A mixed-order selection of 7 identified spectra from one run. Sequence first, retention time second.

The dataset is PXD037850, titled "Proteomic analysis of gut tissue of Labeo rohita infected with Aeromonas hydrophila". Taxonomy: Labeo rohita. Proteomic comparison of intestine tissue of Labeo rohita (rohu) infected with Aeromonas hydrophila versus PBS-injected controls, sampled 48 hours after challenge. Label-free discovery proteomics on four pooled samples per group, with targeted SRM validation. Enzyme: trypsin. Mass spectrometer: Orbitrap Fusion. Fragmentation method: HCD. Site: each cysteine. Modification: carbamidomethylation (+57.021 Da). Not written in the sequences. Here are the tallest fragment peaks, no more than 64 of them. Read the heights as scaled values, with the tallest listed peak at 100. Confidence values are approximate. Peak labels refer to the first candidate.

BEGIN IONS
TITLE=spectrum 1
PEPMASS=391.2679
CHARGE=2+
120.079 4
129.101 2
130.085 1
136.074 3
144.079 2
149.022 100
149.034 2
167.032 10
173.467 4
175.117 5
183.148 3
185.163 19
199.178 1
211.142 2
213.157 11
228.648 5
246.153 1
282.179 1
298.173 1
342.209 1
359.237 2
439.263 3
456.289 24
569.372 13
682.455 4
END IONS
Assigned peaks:
mz,ion
175.117,y1
246.153,y2
359.237,y3
456.289,y4
228.648,y4^2
569.372,y5
682.455,y6
213.157,b2
342.209,y3-NH3
439.263,y4-NH3
185.163,a2
282.179,int PLA
Top candidate: VLLPLAR, 0.99
Retention time: 58.7 min

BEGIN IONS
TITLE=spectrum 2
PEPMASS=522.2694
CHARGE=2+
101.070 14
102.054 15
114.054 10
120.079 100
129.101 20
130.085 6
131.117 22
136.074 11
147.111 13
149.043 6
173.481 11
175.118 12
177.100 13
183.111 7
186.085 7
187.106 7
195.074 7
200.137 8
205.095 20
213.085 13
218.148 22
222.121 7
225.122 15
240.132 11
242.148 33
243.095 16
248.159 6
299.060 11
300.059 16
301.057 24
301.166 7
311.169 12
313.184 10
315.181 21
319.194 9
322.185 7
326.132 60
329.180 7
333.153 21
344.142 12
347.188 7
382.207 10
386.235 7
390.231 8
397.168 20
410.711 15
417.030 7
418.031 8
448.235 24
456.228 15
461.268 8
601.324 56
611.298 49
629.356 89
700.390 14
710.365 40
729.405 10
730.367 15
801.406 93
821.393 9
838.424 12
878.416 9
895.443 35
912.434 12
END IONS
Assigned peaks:
mz,ion
147.111,y1
248.159,y2
319.194,y3
390.231,y4
461.268,y5
629.356,y7
315.181,y7^2
700.390,y8
114.054,b1
243.095,b2
344.142,b3
129.101,y1-H2O
130.085,y1-NH3
326.132,b3-H2O
397.168,b4-H2O
240.132,int APA
311.169,int APAA
382.207,int PAAAA
102.054,imm E
Top candidate: [Acetyl]-AETAPAAAATK, 0.90
Retention time: 38.0 min

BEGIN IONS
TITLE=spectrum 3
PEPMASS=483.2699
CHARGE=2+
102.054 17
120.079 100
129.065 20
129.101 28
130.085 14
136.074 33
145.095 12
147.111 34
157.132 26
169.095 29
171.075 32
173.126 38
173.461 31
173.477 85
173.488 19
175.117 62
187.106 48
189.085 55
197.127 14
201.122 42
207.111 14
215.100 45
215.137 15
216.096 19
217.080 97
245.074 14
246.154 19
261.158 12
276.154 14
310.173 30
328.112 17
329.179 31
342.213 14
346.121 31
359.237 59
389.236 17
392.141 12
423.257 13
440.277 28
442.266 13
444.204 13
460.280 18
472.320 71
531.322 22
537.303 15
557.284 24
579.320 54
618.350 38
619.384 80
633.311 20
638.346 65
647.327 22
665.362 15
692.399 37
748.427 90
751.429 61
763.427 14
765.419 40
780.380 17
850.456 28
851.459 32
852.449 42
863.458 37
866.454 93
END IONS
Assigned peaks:
mz,ion
147.111,y1
310.173,y2
423.257,y3
537.303,y4
638.346,y5
751.429,y6
866.454,y7
215.100,b2
129.101,y1-H2O
130.085,y1-NH3
187.106,a2
329.179,int ITN
444.204,int DITN
136.074,imm Y
Top candidate: VDITNLYK, 0.99
Likely interfering peptide: TDEFLLAR [z=2] - y1 175.117, b2 217.080, y2 246.154, b3 346.121, y3 359.237, y4 472.320, y5 619.384, y6 748.427, y7 863.458
Retention time: 59.7 min

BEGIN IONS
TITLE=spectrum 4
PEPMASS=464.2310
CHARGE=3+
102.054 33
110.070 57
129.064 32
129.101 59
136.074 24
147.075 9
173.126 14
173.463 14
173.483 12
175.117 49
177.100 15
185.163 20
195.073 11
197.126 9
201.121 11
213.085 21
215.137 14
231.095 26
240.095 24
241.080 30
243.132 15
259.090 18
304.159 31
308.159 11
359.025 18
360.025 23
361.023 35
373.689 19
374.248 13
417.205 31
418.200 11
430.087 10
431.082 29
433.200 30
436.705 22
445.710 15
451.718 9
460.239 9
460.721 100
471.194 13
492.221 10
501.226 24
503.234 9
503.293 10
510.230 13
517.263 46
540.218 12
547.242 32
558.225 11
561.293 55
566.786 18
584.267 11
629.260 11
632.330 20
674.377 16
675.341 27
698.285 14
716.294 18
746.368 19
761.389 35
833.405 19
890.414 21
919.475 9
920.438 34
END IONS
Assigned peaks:
mz,ion
175.117,y1
304.159,y2
418.200,y3
547.242,y4
675.341,y5
746.368,y6
373.689,y6^2
833.405,y7
417.205,y7^2
920.438,y8
460.721,y8^2
517.263,y9^2
259.090,b2
451.718,y8-H2O^2
241.080,b2-H2O
102.054,a1
231.095,a2
501.226,int KENE
Top candidate: EEVLSSAKENER, 0.99
Likely interfering peptide: HGFESASIKEER [z=3] - y3 433.200, b4 471.194, b5 558.225, y4 561.293, b6 629.260, y5 674.377, b7 716.294, y8 919.475
Retention time: 25.3 min

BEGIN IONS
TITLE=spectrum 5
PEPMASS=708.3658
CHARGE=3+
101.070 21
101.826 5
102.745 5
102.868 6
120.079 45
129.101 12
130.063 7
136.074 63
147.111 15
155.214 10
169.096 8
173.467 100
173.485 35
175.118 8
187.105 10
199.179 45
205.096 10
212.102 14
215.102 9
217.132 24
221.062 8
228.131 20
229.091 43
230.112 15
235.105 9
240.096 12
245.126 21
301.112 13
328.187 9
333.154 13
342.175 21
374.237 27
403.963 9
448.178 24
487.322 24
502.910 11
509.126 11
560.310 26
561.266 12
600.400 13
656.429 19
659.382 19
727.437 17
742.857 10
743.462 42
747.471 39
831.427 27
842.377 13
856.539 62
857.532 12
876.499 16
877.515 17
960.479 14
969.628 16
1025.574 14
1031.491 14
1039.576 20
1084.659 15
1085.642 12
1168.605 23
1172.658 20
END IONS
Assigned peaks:
mz,ion
147.111,y1
374.237,y3
487.322,y4
600.400,y5
747.471,y6
1039.576,y8
1168.605,y9
229.091,b2
342.175,b3
129.101,y1-H2O
101.070,imm Q
120.079,imm F
136.074,imm Y
Top candidate: NNIQQQTQEYEFLLNIK, 0.99
Retention time: 87.5 min

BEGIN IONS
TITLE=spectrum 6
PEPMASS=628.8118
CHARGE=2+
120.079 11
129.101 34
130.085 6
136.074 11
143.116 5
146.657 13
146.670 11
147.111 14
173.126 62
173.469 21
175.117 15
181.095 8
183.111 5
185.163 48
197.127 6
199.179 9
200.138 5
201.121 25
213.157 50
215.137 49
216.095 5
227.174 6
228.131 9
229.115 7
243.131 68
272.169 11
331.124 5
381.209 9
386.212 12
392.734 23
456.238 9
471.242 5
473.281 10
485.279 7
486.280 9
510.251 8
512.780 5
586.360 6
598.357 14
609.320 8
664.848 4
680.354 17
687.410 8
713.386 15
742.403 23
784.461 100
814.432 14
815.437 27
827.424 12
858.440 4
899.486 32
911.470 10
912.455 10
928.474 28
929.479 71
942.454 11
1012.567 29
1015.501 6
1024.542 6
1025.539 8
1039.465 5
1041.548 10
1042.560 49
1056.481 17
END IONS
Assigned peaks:
mz,ion
147.111,y1
381.209,y3
510.251,y4
609.320,y5
680.354,y6
827.424,y7
942.454,y8
1056.481,y9
201.121,b2
1039.465,b9
129.101,y1-H2O
130.085,y1-NH3
200.138,y2-H2O
183.111,b2-H2O
173.126,a2
120.079,imm F
136.074,imm Y
Top candidate: SLNDFAVEYAK, 0.99
Likely interfering peptide: VLINTDLVNPR [z=2] - y1 175.117, b2 213.157, y2 272.169, y3 386.212, y4 485.279, y5 598.357, y6 713.386, y7 814.432, y8 928.474
Retention time: 64.1 min

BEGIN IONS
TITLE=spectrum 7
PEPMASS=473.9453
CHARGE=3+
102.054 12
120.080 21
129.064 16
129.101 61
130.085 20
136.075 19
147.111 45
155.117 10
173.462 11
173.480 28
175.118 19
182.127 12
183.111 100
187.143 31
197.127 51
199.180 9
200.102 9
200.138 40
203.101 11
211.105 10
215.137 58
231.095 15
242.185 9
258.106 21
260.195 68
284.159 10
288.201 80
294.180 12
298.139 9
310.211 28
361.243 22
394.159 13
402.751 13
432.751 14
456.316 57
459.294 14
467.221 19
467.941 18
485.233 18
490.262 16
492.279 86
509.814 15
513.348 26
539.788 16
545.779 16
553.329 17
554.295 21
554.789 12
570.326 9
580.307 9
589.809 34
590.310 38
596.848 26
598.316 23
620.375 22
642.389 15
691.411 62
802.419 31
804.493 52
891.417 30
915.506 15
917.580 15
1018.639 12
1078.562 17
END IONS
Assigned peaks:
mz,ion
147.111,y1
294.180,y2
492.279,y4
620.375,y5
691.411,y6
804.493,y7
402.751,y7^2
917.580,y8
459.294,y8^2
509.814,y9^2
553.329,y10^2
596.848,y11^2
129.101,y1-H2O
130.085,y1-NH3
211.105,b2-NH3
298.139,b3-NH3
485.233,b5-H2O
598.316,b6-H2O
200.138,a2
467.941,prec-H2O^3
120.080,imm F
Top candidate: QVSSTLLAKPTFK, 0.99
Retention time: 48.6 min